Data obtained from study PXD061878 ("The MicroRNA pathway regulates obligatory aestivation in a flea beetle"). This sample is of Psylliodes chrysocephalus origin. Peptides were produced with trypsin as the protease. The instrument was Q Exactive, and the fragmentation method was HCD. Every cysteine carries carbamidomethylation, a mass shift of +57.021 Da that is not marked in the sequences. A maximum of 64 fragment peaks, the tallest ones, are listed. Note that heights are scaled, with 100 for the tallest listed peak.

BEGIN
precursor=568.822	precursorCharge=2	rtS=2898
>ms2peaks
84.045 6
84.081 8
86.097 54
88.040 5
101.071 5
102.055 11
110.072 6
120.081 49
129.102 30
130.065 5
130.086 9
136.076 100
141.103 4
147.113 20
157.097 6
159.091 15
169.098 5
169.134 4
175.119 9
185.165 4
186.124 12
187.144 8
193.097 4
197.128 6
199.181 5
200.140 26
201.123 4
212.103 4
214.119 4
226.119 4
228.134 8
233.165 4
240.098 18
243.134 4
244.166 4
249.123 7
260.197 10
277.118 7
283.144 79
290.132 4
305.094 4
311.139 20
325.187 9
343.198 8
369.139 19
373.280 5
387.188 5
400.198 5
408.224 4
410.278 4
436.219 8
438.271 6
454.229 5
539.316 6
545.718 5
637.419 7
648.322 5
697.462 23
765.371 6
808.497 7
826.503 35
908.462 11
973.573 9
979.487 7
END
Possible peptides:
1. YFEGGPLIIK - 99%
Modified residues: none | Formula: C56H85N11O14 | Calculated mass: 1135.6277 Da | Intensity explained: 63% | Bonds covered: 6 of 9 | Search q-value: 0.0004 | Neutral mass: 1135.629 Da
What each peak is:
m/z 147.11: y1
m/z 260.20: y2
m/z 373.28: y3
m/z 697.46: y7
m/z 826.50: y8
m/z 973.57: y9
m/z 311.14: b2
m/z 129.10: y1-H2O
m/z 130.09: y1-NH3
m/z 808.50: y8-H2O
m/z 283.14: a2
m/z 212.10: int(GGP)
m/z 249.12: int(FE-CO)
m/z 277.12: int(FE)
m/z 325.19: int(GGPL)
m/z 84.05: immonium E-H2O
m/z 84.08: immonium K-NH3
m/z 86.10: immonium L/I
m/z 102.06: immonium E
m/z 120.08: immonium F
m/z 136.08: immonium Y